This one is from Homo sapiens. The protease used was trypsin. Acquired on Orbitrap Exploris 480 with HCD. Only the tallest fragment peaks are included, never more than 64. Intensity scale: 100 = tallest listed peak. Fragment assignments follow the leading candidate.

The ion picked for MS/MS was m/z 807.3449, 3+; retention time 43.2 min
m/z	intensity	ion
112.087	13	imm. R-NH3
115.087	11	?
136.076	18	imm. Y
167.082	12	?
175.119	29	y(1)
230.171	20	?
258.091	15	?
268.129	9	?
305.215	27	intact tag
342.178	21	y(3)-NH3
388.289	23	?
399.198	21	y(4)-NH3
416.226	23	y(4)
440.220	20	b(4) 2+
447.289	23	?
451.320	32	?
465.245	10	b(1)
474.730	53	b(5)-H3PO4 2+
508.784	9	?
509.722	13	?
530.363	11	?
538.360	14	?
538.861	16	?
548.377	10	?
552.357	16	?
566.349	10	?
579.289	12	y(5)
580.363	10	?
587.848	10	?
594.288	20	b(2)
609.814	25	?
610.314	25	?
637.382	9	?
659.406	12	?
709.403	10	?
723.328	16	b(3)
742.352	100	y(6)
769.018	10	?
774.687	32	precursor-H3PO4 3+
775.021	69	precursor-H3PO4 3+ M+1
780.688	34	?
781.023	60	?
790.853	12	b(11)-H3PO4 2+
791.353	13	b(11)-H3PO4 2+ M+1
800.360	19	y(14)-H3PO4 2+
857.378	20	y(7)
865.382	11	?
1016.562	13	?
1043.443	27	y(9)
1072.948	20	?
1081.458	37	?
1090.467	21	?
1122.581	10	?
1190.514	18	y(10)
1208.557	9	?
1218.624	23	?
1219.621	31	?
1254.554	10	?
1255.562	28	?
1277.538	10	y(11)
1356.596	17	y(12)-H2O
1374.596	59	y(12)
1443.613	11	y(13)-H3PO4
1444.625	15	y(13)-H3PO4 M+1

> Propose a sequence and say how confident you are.
(tmtpro)-C(cam)EERS(ph)PSFGEDYYGPSR 99%